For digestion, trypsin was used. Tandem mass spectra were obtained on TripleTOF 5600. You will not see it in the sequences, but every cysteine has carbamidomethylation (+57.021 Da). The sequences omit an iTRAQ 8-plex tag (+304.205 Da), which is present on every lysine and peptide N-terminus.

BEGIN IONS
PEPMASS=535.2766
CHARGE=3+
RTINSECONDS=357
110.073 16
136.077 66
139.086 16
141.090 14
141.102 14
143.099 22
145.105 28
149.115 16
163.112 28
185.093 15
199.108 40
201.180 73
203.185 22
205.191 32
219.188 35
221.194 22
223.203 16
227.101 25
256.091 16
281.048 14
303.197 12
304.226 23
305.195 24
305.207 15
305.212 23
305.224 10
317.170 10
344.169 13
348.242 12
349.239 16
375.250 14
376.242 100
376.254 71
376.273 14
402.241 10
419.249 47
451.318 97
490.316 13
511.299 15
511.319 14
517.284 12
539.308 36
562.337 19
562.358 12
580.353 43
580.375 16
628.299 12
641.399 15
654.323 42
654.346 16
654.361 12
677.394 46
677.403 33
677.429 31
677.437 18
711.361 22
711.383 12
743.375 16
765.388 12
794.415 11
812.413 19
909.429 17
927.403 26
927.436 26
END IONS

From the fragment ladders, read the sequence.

The 3+ precursor ion, m/z 535.2766, has neutral mass 1602.808 Da.

Here is the y series, read from the C-terminus and starting from water plus a proton (19.018):
y1 451.318: +432.300 = K(+304.21)
y2 580.353: +129.035 = E
y3 677.403: +97.050 = P
Interval from the last y ion to the full peptide (MH+): 926.41 = unidentified residues

Reading the b ions from the N-terminus, with a proton (1.007) as the start:
b1 376.254: +375.247 = A with the terminal +304.21
b2 539.308: +163.054 = Y
b3 654.346: +115.038 = D
b4 711.361: +57.015 = G
b5 812.413: +101.052 = T
b6 927.436: +115.023 = D
MH+ minus water minus the last b ion: 658.37 = unidentified residues

We match the spectrum to AYDGTDPEK, calculated mass 1602.835 Da.

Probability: 99%
Ion assignments: 451.318 y1+, 580.353 y2+, 677.403 y3+, 376.254 b1+, 539.308 b2+, 654.346 b3+, 711.361 b4+, 812.413 b5+, 927.436 b6+, 562.358 y2-H2O+, 794.415 b5-H2O+, 909.429 b6-H2O+, 348.242 a1+, 511.319 a2+, 136.077 immonium Y, 305.212 tag ion